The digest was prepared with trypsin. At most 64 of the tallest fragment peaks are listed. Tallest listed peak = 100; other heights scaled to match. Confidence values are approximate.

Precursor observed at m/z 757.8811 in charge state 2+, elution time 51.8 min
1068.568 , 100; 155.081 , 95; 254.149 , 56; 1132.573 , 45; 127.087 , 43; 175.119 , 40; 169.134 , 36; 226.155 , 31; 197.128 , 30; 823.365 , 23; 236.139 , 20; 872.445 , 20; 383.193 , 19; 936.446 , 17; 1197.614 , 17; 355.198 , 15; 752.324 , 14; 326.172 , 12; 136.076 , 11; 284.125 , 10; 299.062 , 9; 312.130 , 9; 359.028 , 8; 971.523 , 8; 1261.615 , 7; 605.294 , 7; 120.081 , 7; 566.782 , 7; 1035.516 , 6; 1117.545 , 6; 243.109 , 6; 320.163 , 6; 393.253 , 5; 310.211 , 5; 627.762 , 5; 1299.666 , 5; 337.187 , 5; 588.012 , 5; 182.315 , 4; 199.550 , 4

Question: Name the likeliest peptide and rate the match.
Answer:
* GPVEPVIAM(ox)SEVDR (0.99)

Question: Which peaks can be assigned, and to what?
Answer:
175.119,y1
605.294,y5
752.324,y6
823.365,y7
936.446,y8
1035.516,y9
1132.573,y10
566.782,y10++
1261.615,y11
155.081,b2
254.149,b3
383.193,b4
872.445,y8-CH4SO
971.523,y9-CH4SO
1068.568,y10-CH4SO
1197.614,y11-CH4SO
236.139,b3-H2O
127.087,a2
226.155,a3
355.198,a4
169.134,int PV-CO
197.128,int PV
310.211,int PVI
326.172,int PVE